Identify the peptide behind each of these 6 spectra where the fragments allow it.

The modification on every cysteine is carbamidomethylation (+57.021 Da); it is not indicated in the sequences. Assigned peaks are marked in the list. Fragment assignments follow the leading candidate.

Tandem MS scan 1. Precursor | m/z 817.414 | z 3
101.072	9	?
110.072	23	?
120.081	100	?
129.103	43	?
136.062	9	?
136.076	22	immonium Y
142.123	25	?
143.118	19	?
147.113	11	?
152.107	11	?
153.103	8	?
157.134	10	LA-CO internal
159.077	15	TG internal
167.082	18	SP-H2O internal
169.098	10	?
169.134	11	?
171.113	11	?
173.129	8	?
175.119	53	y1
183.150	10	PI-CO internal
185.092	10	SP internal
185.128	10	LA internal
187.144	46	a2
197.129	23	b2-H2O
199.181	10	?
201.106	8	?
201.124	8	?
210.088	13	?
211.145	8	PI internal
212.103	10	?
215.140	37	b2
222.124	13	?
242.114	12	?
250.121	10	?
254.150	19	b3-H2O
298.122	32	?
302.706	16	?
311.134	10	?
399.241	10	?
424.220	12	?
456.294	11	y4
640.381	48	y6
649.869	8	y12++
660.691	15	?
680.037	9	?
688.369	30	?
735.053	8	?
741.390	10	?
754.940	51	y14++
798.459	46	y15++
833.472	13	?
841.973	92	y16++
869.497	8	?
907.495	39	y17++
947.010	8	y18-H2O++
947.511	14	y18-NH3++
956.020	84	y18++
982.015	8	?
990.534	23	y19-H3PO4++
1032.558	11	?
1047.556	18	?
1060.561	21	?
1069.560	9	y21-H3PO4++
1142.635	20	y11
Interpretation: LTGTS[+79.9663]PMSSPIRPGYGKPSPLAR 98%
Formula: C104H173N30O34PS; Theoretical neutral mass: 2449.2189 Da; Organism: Neurospora crassa; Precursor neutral mass: 2449.220 Da

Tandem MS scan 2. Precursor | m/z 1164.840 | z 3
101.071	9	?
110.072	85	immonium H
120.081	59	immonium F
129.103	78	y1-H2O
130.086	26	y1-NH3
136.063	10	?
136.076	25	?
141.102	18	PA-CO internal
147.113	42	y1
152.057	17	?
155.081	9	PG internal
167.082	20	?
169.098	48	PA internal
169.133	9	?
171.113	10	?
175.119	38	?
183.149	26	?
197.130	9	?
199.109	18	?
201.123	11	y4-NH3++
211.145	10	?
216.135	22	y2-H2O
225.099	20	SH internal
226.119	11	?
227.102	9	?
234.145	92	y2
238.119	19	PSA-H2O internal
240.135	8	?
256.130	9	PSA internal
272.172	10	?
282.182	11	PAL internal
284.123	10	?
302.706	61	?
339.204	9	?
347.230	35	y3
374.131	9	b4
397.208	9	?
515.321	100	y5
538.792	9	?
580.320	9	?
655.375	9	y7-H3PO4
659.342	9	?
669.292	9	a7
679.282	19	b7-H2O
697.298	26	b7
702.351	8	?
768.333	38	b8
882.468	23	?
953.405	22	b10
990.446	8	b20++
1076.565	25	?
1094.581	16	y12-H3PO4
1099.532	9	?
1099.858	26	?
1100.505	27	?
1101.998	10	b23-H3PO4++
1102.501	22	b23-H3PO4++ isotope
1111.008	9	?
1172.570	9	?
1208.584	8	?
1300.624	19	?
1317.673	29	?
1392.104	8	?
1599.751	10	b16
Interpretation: GNDSVSHANAFSLLADAGDHPGS[+79.9663]PPSASAS[+79.9663]PALSK 70% / GNDSVSHANAFSLLADAGDHPGS[+79.9663]PPSAS[+79.9663]ASPALSK 10% / other 20%
These differ only in where the modification sits.
Precursor neutral mass: 3491.498 Da

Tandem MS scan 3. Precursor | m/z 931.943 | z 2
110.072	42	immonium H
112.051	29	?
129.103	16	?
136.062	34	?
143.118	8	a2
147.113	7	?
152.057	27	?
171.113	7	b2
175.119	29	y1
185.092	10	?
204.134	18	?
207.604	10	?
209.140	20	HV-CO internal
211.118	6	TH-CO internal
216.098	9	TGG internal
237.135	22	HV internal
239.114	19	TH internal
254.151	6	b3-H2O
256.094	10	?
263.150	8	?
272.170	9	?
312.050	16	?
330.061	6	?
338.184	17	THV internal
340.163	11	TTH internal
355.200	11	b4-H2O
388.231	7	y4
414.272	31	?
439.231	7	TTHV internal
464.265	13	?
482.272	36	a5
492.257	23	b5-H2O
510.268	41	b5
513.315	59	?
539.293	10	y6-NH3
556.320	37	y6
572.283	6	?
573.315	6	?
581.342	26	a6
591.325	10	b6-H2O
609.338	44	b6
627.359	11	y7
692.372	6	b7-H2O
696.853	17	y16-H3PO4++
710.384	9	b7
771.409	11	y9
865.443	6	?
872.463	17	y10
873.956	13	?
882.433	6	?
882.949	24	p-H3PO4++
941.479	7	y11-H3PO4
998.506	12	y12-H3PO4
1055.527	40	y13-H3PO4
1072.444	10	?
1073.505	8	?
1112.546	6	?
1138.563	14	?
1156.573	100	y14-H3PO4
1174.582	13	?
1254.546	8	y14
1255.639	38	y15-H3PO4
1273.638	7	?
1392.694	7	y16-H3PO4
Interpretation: GLTTHVTGGS[+79.9663]TGSAPAGGVR 95%
Formula: C73H124N25O30P; Theoretical neutral mass: 1861.8684 Da; Organism: Neurospora crassa; Precursor neutral mass: 1861.871 Da

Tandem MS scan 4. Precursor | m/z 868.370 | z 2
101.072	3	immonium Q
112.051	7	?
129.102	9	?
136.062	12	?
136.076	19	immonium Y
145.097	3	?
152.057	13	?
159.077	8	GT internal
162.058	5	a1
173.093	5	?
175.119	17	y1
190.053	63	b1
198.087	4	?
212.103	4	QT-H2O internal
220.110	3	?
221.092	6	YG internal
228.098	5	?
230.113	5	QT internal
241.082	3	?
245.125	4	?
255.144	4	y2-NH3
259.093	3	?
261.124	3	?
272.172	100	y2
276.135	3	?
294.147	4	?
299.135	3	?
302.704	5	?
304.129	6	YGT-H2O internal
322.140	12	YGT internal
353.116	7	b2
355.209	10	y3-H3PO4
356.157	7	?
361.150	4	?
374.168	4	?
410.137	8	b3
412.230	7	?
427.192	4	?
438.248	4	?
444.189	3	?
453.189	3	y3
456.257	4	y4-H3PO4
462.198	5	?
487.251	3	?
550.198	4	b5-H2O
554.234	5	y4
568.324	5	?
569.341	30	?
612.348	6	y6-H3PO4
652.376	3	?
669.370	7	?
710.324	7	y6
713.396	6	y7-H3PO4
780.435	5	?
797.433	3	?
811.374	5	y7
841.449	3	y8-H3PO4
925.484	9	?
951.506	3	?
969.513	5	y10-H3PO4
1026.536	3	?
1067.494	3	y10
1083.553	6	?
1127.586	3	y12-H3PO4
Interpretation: [+42.0106]-M[+15.9949]YGTGTGAQTGVTT[+79.9663]PR 99%
Formula: C68H111N20O29PS; Theoretical neutral mass: 1734.7284 Da; Organism: Neurospora crassa; Precursor neutral mass: 1734.725 Da

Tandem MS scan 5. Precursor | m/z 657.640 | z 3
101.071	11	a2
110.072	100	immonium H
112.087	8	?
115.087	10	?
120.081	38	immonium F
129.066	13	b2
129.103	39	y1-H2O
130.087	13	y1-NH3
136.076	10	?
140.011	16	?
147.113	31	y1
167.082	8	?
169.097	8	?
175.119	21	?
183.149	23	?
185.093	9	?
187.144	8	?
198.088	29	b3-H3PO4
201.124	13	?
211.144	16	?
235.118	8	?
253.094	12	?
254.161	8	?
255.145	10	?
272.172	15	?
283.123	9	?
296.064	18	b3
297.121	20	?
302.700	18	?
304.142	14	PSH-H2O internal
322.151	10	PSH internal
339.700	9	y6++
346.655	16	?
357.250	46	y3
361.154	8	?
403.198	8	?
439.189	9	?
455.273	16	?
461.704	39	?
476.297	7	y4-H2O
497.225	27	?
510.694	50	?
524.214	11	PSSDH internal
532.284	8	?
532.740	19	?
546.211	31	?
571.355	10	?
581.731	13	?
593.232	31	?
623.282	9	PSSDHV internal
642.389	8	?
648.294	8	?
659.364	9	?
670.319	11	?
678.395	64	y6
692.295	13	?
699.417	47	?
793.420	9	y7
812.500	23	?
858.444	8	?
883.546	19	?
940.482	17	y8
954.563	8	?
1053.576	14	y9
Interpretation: AGS[+79.9663]PSSDHVLFDPSHPLK 95%
Formula: C84H128N23O30P; Theoretical neutral mass: 1969.8935 Da; Organism: Neurospora crassa; Precursor neutral mass: 1969.898 Da

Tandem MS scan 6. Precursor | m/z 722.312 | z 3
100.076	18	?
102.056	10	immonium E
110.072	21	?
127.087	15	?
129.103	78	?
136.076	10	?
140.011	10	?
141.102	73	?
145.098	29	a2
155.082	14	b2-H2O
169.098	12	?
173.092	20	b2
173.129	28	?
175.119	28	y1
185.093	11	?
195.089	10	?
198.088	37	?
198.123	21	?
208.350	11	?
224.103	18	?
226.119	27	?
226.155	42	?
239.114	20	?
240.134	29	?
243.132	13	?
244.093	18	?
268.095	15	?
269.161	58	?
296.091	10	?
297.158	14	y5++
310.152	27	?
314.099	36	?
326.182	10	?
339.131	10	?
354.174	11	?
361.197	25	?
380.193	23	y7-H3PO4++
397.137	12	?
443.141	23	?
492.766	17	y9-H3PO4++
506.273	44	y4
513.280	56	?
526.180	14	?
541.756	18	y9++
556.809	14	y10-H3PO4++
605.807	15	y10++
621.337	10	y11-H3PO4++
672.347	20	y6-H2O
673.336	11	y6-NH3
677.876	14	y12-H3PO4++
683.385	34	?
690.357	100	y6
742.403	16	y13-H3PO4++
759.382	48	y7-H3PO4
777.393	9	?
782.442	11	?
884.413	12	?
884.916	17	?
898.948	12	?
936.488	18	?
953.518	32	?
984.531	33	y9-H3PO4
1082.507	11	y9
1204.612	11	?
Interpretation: ATS[+79.9663]DEEIEKPKS[+79.9663]PSPFSR 80% / AT[+79.9663]SDEEIEKPKS[+79.9663]PSPFSR 15%
These differ only in where the modification sits.
Organism: Neurospora crassa; Precursor neutral mass: 2163.914 Da

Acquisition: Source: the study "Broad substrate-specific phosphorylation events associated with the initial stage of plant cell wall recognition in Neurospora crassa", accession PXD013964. The sample is from Neurospora crassa. Proteins were digested with trypsin. Source instrument: Q Exactive.